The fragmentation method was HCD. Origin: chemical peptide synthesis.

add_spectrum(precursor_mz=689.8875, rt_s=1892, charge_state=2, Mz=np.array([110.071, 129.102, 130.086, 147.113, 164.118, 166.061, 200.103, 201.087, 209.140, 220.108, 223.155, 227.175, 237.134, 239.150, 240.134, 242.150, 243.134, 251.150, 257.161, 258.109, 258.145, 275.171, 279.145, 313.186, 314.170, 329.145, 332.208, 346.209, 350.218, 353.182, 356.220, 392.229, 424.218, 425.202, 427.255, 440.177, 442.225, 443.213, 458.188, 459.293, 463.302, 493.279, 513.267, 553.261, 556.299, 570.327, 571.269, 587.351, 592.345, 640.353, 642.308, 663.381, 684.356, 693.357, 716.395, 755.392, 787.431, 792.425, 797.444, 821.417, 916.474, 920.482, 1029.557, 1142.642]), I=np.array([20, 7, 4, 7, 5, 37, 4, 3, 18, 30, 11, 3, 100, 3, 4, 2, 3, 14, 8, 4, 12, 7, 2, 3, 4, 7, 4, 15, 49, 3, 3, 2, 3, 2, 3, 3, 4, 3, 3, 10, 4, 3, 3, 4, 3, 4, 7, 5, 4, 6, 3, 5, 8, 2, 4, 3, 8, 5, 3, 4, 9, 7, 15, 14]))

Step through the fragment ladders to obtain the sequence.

The neutral mass is 1377.760 Da for the 2+ precursor at m/z 689.8875.

We read the y series from the C-terminus, starting from water plus a proton (19.018):
y1 147.113: +128.095 = K
y2 275.171: +128.058 = Q
y3 346.209: +71.038 = A
y4 459.293: +113.084 = L/I
y5 587.351: +128.058 = Q
y6 716.395: +129.044 = E
y7 787.431: +71.036 = A
y8 916.474: +129.043 = E
y9 1029.557: +113.083 = L/I
y10 1142.642: +113.085 = L/I
Delta mass, final y ion to intact peptide (MH+): 236.13 = possibly H + V (order not shown)

The b ladder begins at 1.007 (a proton) and is read from the N-terminus:
b2 237.134: +236.127 = possibly H + V (order not shown)
b3 350.218: +113.084 = L/I
b4 463.302: +113.084 = L/I
b5 592.345: +129.043 = E
b6 663.381: +71.036 = A
b7 792.425: +129.044 = E
b8 920.482: +128.057 = Q

Putting the steps together: [236.127]LLEAEQLAQK. This is not a full sequence. Any L could be I.

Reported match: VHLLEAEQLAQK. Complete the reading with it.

236.127 Da is VH, whose residues add up to 236.127.
Its calculated mass is 1377.762 Da, and the precursor gives 1377.760.

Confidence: firm, 99%
Fragment assignments: imm. H = 110.071, y1-H2O = 129.102, y1-NH3 = 130.086, y1 = 147.113, AQ internal = 200.103, EA internal = 201.087, a2 = 209.140, HL-CO internal = 223.155, LL internal = 227.175, b2 = 237.134, QL internal = 242.150, LE internal = 243.134, HL internal = 251.150, y2-H2O = 257.161, EQ internal = 258.109, y2-NH3 = 258.145, y2 = 275.171, QLA internal = 313.186, LEA internal = 314.170, AEQ internal = 329.145, b3-H2O = 332.208, y3 = 346.209, b3 = 350.218, LLE internal = 356.220, LLEA internal = 427.255, LEAE internal = 443.213, EAEQ internal = 458.188, y4 = 459.293, b4 = 463.302, HLLE internal = 493.279, y5-NH3 = 570.327, y5 = 587.351, b5 = 592.345, y11 2+ = 640.353, b6 = 663.381, y6 = 716.395, y7 = 787.431, b7 = 792.425, y8 = 916.474, b8 = 920.482, y9 = 1029.557, y10 = 1142.642